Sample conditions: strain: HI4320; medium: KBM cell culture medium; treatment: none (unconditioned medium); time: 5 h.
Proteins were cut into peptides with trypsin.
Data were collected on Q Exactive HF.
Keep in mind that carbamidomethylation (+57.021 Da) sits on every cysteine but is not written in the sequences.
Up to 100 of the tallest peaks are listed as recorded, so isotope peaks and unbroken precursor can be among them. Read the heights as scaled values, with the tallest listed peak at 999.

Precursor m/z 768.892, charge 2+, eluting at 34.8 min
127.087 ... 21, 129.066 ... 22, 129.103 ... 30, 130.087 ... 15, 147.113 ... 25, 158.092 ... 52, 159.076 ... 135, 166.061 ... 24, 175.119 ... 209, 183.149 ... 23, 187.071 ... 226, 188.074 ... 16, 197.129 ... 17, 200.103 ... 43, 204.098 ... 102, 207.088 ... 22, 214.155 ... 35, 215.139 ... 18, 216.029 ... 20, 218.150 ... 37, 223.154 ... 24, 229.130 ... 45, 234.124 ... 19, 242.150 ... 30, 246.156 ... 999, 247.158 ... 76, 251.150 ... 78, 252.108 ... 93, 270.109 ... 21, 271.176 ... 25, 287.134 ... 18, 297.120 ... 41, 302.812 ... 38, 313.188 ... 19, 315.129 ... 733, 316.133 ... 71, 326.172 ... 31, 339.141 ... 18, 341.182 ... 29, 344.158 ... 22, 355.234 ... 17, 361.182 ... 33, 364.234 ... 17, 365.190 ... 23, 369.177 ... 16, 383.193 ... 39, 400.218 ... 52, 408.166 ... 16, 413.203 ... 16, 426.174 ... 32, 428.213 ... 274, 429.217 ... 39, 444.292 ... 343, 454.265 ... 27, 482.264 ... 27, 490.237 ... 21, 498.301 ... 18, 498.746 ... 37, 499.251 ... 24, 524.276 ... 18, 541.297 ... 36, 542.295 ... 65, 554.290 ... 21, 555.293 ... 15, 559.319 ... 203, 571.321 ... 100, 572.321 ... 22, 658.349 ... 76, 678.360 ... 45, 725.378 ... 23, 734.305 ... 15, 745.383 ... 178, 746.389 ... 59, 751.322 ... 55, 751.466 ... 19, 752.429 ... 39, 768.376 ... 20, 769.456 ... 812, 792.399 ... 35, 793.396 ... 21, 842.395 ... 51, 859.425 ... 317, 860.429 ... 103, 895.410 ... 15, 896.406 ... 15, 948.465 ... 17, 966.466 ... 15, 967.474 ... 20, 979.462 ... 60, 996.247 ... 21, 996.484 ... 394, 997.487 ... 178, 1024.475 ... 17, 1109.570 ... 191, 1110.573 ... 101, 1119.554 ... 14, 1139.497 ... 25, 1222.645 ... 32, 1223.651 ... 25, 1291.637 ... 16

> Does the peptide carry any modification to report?
No, there is none to report.

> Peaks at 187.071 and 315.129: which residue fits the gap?
Delta = 128.058; match: glutamine (Q) (residue mass 128.059).

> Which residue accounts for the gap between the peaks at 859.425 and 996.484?
The interval measures 137.059 and matches histidine (H), residue mass 137.059.

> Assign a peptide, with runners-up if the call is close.
DAQIIHNSSPIDAR
Probability: 99%

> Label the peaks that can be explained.
| m/z | ion |
|---|---|
| 175.119 | y1 |
| 246.156 | y2 |
| 361.182 | y3 |
| 571.321 | y5 |
| 658.349 | y6 |
| 745.383 | y7 |
| 859.425 | y8 |
| 996.484 | y9 |
| 498.746 | y9²⁺ |
| 1109.570 | y10 |
| 1222.645 | y11 |
| 187.071 | b2 |
| 315.129 | b3 |
| 428.213 | b4 |
| 541.297 | b5 |
| 678.360 | b6 |
| 792.399 | b7 |
| 966.466 | b9 |
| 1291.637 | b12 |
| 158.092 | y1-NH3 |
| 229.130 | y2-NH3 |
| 344.158 | y3-NH3 |
| 554.290 | y5-NH3 |
| 842.395 | y8-NH3 |
| 979.462 | y9-NH3 |
| 490.237 | y9-NH3²⁺ |
| 297.120 | b3-H2O |
| 524.276 | b5-NH3 |
| 159.076 | a2 |
| 287.134 | a3 |
| 400.218 | a4 |
| 200.103 | AQ internal |
| 214.155 | QI-CO internal |
| 223.154 | IH-CO internal |
| 242.150 | QI internal |
| 251.150 | IH internal |
| 252.108 | HN internal |
| 313.188 | AQI internal |
| 326.172 | PID internal |
| 339.141 | HNS internal |
| 355.234 | QII internal |
| 364.234 | IIH internal |
| 365.190 | IHN internal |
| 413.203 | SPID internal |
| 426.174 | HNSS internal |
| 188.074 | b2 M+1 |
| 247.158 | y2 M+1 |
| 316.133 | b3 M+1 |
| 429.217 | b4 M+1 |
| 499.251 | y9²⁺ M+1 |
| 555.293 | y5-NH3 M+1 |
| 572.321 | y5 M+1 |
| 746.389 | y7 M+1 |
| 793.396 | b7 M+1 |
| 860.429 | y8 M+1 |
| 997.487 | y9 M+1 |
| 1110.573 | y10 M+1 |
| 1223.651 | y11 M+1 |